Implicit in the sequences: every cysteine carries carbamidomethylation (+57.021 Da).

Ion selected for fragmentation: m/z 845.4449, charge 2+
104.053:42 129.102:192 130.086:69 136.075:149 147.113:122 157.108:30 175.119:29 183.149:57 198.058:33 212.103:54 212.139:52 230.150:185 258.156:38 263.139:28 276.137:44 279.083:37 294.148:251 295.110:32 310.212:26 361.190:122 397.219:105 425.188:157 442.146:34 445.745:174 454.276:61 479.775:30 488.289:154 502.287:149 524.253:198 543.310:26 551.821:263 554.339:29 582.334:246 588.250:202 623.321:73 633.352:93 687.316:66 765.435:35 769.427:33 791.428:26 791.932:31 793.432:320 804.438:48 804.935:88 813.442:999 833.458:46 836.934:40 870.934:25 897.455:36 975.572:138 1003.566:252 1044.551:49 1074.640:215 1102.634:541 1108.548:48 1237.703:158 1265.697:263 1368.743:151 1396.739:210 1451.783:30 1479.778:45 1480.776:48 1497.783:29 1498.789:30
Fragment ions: 147.113 y1; 294.148 y2; 425.188 y3; 588.250 y4; 687.316 y5; 897.455 y7; 1108.548 y9; 258.156 b2; 454.276 b4; 582.334 b5; 793.432 b7; 397.219 b7^2; 445.745 b8^2; 1003.566 b9; 502.287 b9^2; 1102.634 b10; 551.821 b10^2; 1265.697 b11; 633.352 b11^2; 1396.739 b12; 129.102 y1-H2O; 130.086 y1-NH3; 230.150 y2-CH4SO; 276.137 y2-H2O; 361.190 y3-CH4SO; 524.253 y4-CH4SO; 623.321 y5-CH4SO; 833.458 y7-CH4SO; 1044.551 y9-CH4SO; 543.310 b10-NH3^2; 1479.778 b13-CH4SO; 554.339 a5; 765.435 a7; 975.572 a9; 1074.640 a10; 1237.703 a11; 1368.743 a12; 813.442 p-CH4SO^2; 836.934 p-NH3^2; 212.103 internal-PN; 263.139 internal-VY; 279.083 internal-MM[+15.9949]; 295.110 internal-YM; 310.212 internal-PIV; 442.146 internal-YMM[+15.9949]; 104.053 M immonium; 136.075 Y immonium; 1480.776 b13-CH4SO isotope
Call: RTPVQPNPIVYMM[+15.9949]K [99%]
Theoretical neutral mass: 1688.8742 Da
Cleavages seen: 10 of 13
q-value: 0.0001
From protein: NADH dehydrogenase [ubiquinone] 1 beta subcomplex subunit 10 (NDUFB10, O96000)
Observed mass: 1688.875 Da
Order not shown by the fragments: R1-T2, P3-V4, P6-N7

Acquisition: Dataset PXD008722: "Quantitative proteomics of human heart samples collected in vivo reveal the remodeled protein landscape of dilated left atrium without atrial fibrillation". The material is from Homo sapiens. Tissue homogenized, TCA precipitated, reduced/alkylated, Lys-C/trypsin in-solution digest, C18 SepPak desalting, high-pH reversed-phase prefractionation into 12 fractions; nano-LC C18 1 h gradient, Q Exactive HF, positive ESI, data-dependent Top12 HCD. Conditions of this sample: material: right atrium biopsy; clinical group: mitral valve regurgitation; fraction: 4. Peptides were produced with trypsin as the protease. MS2 fragmentation method: HCD.